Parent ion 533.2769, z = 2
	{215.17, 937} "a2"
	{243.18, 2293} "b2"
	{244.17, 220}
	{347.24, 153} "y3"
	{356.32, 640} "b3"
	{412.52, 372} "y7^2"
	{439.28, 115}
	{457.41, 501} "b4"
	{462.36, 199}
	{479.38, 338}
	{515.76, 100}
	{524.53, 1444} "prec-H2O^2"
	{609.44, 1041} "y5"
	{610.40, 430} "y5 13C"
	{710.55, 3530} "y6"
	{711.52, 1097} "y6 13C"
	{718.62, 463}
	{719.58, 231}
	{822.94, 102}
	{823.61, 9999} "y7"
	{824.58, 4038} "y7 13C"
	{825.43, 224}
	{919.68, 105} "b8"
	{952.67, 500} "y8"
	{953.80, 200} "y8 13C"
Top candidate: LEITFDAEK
Estimated probability: 99%
PTMs: none
Calculated monoisotopic mass: 1064.5390 Da
Error: +0.2 ppm

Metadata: The origin of the sample is Selaginella moellendorffii. The sample: run type: fraction series; material: green tissue; extract: native protein extract, size exclusion chromatography; fraction: SEC fraction 23. Protease used: trypsin. For these measurements the instrument was Orbitrap Fusion Lumos. Fragments were measured at unit resolution, so match them within 0.5 m/z.